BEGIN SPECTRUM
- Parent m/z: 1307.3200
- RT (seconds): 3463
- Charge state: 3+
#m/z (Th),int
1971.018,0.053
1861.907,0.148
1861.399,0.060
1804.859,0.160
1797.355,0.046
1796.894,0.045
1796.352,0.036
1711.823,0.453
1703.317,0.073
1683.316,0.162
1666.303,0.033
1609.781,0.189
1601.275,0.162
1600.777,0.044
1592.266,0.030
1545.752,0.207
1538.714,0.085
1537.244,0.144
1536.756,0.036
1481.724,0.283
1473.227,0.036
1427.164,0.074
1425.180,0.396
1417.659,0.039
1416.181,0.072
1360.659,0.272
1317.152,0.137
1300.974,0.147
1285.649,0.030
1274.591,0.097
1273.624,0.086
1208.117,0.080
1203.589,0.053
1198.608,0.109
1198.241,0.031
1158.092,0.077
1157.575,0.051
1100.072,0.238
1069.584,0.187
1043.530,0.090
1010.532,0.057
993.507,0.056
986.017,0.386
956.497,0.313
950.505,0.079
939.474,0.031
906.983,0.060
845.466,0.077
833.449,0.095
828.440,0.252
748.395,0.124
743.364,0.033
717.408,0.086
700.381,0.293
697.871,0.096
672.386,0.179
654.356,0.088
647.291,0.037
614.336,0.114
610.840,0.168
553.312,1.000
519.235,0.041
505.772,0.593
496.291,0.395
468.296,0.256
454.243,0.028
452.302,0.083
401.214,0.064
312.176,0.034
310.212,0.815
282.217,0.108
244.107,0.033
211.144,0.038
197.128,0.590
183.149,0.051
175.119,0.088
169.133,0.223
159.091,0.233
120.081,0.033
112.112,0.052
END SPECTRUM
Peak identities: 120.081 Imm-F, 159.091 Imm-W, 175.119 y1, 183.149 internal PI-CO, 211.144 internal PI, 244.107 internal WG, 401.214 y3, 505.772 y9²⁺, 519.235 internal WGFQ, 553.312 y10-H2O²⁺, 610.840 y11²⁺, 614.336 y5, 654.356 y12²⁺, 697.871 y13²⁺, 748.395 y14²⁺, 833.449 y16²⁺, 906.983 y17²⁺, 950.505 y18²⁺, 986.017 y19²⁺, 993.507 y9-NH3, 1010.532 y9, 1043.530 y20²⁺, 1100.072 y21²⁺, 1157.575 y22²⁺, 1208.117 y23²⁺, 1273.624 y24²⁺, 1317.152 y25²⁺, 1360.659 y26²⁺, 1416.181 y27-H2O²⁺, 1425.180 y27²⁺, 1481.724 y28²⁺, 1536.756 y29-H2O²⁺, 1537.244 y29-NH3²⁺, 1545.752 y29²⁺, 1600.777 y30-H2O²⁺, 1601.275 y30-NH3²⁺, 1609.781 y30²⁺, 1683.316 y31²⁺, 1703.317 y32-NH3²⁺, 1711.823 y32²⁺, 1796.352 y33-NH3²⁺, 1804.859 y33²⁺, 1861.399 y34²⁺, 1861.907 y34²⁺ isotope, 1971.018 y19
Rank 1: (+42.01)-VGLWGFQQIESSMTDLDASFGLTSSPIPGLEGRPER (90%)
Chemical formula: C173H267N45O57S | Theoretical neutral mass: 3918.9098 Da | Mass error: +7.2 ppm | Backbone bonds with an ion: 27 of 35 | Protein: Zinc finger C3HC-type protein 1 (ZC3HC1, Q86WB0) | Residues: 279-314 | Observed mass: 3918.938 Da | Stretches of unproven order: V1-G2, G21-L22, P26-I27, P28-E31, G32-R33, P34-E35

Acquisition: The origin of the sample is Homo sapiens. Protease: trypsin. Precursors were fragmented using HCD.